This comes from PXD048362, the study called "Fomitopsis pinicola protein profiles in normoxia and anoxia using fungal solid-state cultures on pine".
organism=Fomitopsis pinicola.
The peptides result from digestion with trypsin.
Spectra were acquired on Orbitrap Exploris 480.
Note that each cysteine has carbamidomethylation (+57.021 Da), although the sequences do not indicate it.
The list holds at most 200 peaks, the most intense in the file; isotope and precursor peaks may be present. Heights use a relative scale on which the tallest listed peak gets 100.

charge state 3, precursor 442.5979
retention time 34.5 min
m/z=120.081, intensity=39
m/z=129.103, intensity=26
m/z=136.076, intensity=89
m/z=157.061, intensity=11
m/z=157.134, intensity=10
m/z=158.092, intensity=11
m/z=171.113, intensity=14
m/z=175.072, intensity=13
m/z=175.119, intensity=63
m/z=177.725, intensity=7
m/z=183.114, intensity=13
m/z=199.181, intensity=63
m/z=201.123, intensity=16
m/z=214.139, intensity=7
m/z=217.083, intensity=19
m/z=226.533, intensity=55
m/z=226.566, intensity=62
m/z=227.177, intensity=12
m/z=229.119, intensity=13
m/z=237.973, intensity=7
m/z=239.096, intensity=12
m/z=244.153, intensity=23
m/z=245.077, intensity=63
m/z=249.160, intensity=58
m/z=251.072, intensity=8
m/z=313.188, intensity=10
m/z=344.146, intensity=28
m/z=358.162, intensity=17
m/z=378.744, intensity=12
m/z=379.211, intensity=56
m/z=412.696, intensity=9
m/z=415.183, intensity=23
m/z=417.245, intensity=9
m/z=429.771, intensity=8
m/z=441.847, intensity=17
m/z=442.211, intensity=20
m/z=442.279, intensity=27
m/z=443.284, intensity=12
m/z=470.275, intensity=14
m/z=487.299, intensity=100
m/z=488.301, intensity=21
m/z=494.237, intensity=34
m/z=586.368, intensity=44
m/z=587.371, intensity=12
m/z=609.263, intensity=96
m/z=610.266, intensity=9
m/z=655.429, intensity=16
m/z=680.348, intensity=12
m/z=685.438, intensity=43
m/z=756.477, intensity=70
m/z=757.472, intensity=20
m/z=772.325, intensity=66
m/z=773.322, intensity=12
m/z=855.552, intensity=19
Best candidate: IIDEVAVVPSKR
Reliability: high, 99%
Modifications: none
Formula: C59H104N16O18
Intensity explained: 38%
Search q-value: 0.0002
Neutral mass: 1324.772 Da
Order taken from the database: D3-E4, P9-K11
Marked peaks:
y1 175.119
y4 487.299
y4++ 244.153
y5 586.368
y6 685.438
y7 756.477
y7++ 378.744
y8 855.552
b2 227.177
y1-NH3 158.092
y4-NH3 470.275
a2 199.181
int PSK 313.188
int DEV 344.146
int IDE 358.162
int DEVA 415.183
y4 M+1 488.301
y5 M+1 587.371